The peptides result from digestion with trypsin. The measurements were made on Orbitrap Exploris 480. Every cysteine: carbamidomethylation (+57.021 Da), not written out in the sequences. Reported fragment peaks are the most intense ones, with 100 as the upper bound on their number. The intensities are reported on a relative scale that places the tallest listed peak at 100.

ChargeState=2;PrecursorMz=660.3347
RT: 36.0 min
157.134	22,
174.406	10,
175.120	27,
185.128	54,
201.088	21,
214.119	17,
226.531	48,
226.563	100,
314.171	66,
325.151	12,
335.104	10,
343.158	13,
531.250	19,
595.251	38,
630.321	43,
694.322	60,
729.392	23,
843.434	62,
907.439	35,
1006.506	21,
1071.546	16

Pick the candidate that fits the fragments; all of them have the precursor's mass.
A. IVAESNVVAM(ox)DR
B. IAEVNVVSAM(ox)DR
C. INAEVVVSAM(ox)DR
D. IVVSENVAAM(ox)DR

IAEVNVVSAM(ox)DR (B). The counts of b and y ions that match are 2 for A, 7 for B, 3 for C and 1 for D.

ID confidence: 0.99
Peak assignments: 157.134 (a2); 175.120 (y1); 185.128 (b2); 201.088 (internal-AE); 214.119 (internal-VN); 314.171 (b3); 531.250 (y5-64); 595.251 (y5); 630.321 (y6-64); 694.322 (y6); 729.392 (y7-64); 843.434 (y8-64); 907.439 (y8); 1006.506 (y9); 1071.546 (y10-64)